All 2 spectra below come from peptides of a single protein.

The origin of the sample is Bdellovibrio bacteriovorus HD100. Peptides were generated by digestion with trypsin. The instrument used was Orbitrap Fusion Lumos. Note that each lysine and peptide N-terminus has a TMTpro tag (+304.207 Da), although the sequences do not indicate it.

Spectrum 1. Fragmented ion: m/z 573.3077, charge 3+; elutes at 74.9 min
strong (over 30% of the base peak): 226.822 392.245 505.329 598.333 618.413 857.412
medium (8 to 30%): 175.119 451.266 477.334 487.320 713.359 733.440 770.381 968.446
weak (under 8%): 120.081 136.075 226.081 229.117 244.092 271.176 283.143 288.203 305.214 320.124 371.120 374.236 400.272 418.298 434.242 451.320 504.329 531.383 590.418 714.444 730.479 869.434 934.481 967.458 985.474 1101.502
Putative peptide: SLIDQSGDFYLR - confident, 99%
Explained peaks: [(175.119, "y1"), (288.203, "y2"), (451.266, "y3"), (598.333, "y4"), (713.359, "y5"), (770.381, "y6"), (857.412, "y7"), (985.474, "y8"), (392.245, "b1"), (505.329, "b2"), (618.413, "b3"), (733.440, "b4"), (271.176, "y2-17"), (434.242, "y3-17"), (967.458, "y8-18"), (968.446, "y8-17"), (487.320, "b2-18"), (477.334, "a2"), (590.418, "a3"), (229.117, "int. ID"), (244.092, "int. DQ"), (320.124, "int. GDF"), (120.081, "F immonium"), (136.075, "Y immonium"), (305.214, "intact tag")]

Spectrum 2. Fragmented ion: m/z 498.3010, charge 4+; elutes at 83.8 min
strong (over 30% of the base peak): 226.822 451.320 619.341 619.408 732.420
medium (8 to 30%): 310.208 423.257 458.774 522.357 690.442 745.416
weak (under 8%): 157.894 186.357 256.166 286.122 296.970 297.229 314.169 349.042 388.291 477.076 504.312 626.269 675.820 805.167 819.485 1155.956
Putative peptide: QADLLAAALEAPAK - confident, 99%
Explained peaks: [(451.320, "y1"), (522.357, "y2"), (619.408, "y3"), (310.208, "y3(2+)"), (690.442, "y4"), (819.485, "y5"), (504.312, "b2"), (619.341, "b3"), (732.420, "b4"), (256.166, "int. LAA"), (314.169, "int. ALE")]

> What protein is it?
FecR protein domain-containing protein (Bd3031, Q6MIW4).

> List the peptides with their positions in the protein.
SLIDQSGDFYLR (373-384), QADLLAAALEAPAK (906-919).

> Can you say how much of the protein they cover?
Coverage = 26/1000 residues = 3%.